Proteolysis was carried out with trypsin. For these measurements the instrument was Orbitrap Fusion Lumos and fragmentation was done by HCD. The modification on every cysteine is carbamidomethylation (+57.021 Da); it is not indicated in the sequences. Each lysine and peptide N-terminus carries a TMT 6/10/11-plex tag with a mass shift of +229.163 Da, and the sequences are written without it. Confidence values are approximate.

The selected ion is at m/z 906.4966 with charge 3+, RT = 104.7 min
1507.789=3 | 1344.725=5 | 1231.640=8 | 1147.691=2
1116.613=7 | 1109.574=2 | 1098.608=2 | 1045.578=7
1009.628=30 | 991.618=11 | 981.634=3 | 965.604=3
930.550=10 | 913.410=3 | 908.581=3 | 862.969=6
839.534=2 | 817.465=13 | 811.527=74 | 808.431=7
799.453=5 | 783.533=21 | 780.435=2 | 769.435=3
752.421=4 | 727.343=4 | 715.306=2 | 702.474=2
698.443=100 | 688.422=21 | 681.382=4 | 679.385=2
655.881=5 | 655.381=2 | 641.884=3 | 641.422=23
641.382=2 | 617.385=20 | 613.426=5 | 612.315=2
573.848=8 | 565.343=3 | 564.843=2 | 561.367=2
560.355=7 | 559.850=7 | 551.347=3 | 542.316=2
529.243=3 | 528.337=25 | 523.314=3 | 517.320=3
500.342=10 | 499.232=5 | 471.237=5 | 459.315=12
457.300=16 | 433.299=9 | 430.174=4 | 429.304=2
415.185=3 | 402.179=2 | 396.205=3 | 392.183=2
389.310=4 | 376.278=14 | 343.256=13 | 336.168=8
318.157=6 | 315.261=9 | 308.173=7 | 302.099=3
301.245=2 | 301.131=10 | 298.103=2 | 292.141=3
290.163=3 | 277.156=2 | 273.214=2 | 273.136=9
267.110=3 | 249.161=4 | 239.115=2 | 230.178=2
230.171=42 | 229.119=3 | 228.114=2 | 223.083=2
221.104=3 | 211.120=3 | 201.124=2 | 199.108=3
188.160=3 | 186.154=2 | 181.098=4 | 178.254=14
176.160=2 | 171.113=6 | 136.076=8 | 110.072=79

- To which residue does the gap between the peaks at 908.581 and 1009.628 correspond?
  Gap: 101.047 | Match: threonine (T) | Residue mass: 101.048

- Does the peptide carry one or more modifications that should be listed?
  Yes. Reportable: oxidation on M20.

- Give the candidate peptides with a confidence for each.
  INALGIPTHYIDADLEAGTM[Oxidation]K
Confidence in the match: secure
Close rivals: none found

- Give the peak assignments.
  110.072 is imm(H) | 136.076 is imm(Y) | 171.113 is int. LG | 181.098 is int. PT-18 | 199.108 is int. PT | 201.124 is int. ID-28 | 211.120 is int. TH-28 | 221.104 is int. TH-18 | 229.119 is int. ID | 230.171 is cleaved tag | 239.115 is int. TH | 249.161 is int. YI-28 | 273.136 is int. HY-28 | 277.156 is int. YI | 301.131 is int. HY | 302.099 is int. DAD | 315.261 is a1 | 318.157 is int. PTH-18 | 336.168 is int. PTH | 343.256 is b1 | 376.278 is y1 | 392.183 is int. YID | 402.179 is int. THY | 415.185 is int. IDAD | 429.304 is a2 | 457.300 is b2 | 459.315 is y2-64 | 499.232 is int. PTHY | 500.342 is a3 | 523.314 is y2 | 528.337 is b3 | 529.243 is int. HYID | 564.843 is b9-18(2+) | 573.848 is b9(2+) | 612.315 is int. PTHYI | 613.426 is a4 | 617.385 is y4-64 | 641.422 is b4 | 655.381 is b10(2+) | 681.382 is y4 | 688.422 is y5-64 | 698.443 is b5 | 727.343 is int. PTHYID | 752.421 is y5 | 769.435 is b12(2+) | 783.533 is a6 | 811.527 is b6 | 817.465 is y6-64 | 908.581 is b7 | 930.550 is y7-64 | 981.634 is a8 | 991.618 is b8-18 | 1009.628 is b8 | 1045.578 is y8-64 | 1109.574 is y8 | 1116.613 is y9-64 | 1231.640 is y10-64 | 1344.725 is y11-64 | 1507.789 is y12-64

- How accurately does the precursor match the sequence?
  From the calculated m/z, 906.4910, an error of +6.2 ppm follows.